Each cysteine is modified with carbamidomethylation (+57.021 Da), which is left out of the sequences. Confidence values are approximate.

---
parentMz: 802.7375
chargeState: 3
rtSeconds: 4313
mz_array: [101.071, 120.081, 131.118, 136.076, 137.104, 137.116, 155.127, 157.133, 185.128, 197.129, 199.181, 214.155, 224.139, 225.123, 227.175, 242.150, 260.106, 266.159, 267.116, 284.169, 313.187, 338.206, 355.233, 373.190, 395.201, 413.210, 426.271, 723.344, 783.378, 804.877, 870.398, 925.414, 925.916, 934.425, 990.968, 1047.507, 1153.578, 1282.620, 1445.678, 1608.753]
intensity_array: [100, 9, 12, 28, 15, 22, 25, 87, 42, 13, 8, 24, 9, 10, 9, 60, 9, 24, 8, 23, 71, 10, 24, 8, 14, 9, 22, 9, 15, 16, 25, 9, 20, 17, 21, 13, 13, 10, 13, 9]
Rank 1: ALQLLQMYYEGR(+10.01)FPCLEEK(+8.01)
Match confidence: 99%
Elemental formula: C96[13C]12H166N20[15N]6O31S2; Precursor mass error: +1.2 ppm; Explained intensity: 92%; Backbone bonds with an ion: 13 of 18; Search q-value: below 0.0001; Protein: RNA cytidine acetyltransferase (NAT10, Q9H0A0); Protein positions: 644-662; Observed mass: 2405.191 Da
Matched peaks: Imm-Q = 101.071 | a(2) = 157.133 | b(3) = 313.187 | internal LQ = 242.150 | b(2) = 185.128 | Imm-Y = 136.076 | y(13)^2 = 870.398 | y(1) = 155.127 | internal LQ-CO = 214.155 | y(2)-H2O = 266.159 | internal LQL = 355.233 | y(2) = 284.169 | y(1)-H2O = 137.116 | b(4) = 426.271 | y(15)^2 = 990.968 | y(14)-NH3^2 = 925.916 | y(14)^2 = 934.425 | y(12)^2 = 804.877 | y(6) = 783.378 | y(3)-H2O = 395.201 | y(16)^2 = 1047.507 | y(11) = 1445.678 | y(9) = 1153.578 | y(10) = 1282.620 | y(14)-H2O^2 = 925.414 | y(12) = 1608.753 | Imm-F = 120.081 | y(11)^2 = 723.344 | y(3) = 413.210 | internal LL = 227.175 | internal GR(+10.01) = 224.139 | internal QM = 260.106 | internal LL-CO = 199.181 | internal LQM = 373.190

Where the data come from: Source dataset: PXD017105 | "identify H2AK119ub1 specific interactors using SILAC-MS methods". The specimen is from Homo sapiens. The study seeks nuclear proteins that bind specifically to nucleosomes carrying H2A lysine 119 monoubiquitination. Immobilised unmodified H2A or H2AK119ub1 mononucleosomes were incubated with SILAC light or heavy 293T nuclear extracts, and the pull-downs were combined and analysed in forward and label-swapped reverse experiments, each in duplicate. The sample: strain: HEK293T; material: nuclear extract pull-down; extract: mononucleosome pull-down, in-gel digest; bait: H2AK119ub1 mononucleosome and unmodified H2A mononucleosome mixed. The sample was digested using trypsin. Note that the data were acquired on Q Exactive with HCD fragmentation.